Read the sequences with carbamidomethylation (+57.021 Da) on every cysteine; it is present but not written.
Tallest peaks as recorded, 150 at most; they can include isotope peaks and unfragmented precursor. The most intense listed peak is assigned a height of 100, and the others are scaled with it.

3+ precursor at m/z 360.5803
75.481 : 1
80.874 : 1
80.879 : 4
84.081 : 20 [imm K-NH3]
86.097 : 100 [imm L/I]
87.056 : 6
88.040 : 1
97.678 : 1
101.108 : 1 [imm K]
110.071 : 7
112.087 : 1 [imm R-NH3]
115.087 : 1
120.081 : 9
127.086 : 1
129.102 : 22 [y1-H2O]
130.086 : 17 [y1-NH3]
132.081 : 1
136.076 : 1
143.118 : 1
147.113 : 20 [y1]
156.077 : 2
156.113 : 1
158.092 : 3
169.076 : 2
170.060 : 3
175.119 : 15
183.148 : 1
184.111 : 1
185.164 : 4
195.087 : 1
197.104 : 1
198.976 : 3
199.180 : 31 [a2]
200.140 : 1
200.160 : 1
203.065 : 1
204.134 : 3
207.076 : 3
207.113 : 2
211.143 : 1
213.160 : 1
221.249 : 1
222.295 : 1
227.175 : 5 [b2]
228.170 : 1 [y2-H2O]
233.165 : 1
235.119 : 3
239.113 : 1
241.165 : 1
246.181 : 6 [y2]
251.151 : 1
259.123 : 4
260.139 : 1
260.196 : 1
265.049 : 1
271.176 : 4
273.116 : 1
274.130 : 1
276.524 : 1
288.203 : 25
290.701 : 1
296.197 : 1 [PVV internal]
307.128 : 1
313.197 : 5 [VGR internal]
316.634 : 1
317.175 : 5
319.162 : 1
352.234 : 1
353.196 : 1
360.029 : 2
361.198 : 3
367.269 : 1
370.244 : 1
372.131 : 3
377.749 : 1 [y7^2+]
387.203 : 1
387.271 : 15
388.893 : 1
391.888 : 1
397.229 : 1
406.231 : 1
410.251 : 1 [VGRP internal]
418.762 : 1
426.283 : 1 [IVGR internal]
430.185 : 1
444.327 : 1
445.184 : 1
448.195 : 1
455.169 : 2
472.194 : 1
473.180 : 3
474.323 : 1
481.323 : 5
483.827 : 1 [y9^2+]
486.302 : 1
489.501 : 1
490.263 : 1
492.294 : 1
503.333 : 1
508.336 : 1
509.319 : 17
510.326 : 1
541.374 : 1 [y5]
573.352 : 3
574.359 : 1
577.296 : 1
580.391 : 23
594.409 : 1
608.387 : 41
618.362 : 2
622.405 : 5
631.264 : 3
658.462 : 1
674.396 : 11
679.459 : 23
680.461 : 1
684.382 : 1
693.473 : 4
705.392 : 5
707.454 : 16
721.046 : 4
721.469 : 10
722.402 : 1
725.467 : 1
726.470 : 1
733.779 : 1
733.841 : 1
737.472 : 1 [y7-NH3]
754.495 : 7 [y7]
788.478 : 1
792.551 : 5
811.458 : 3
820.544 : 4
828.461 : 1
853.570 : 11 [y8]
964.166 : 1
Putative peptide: LIVGRPVVVK (0.98)
Backbone bonds with an ion: 6 of 9
From protein: U6 snRNA-associated Sm-like protein LSm6 (A0A5K4F7H8)
Taxon: Schistosoma mansoni
Likely co-fragmented peptide: NGPHTWVLR (3+, m/z 360.53): y1 175.119, y2 288.203, y3 387.271, y4 573.352, y5 674.396, y6 811.458

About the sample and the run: Species: Schistosoma mansoni. Recorded for this sample: material: esophageal fragment of adult worm; time: adult, 45 days after mouse infection. Proteins were cut into peptides with trypsin. Acquired on Q Exactive HF.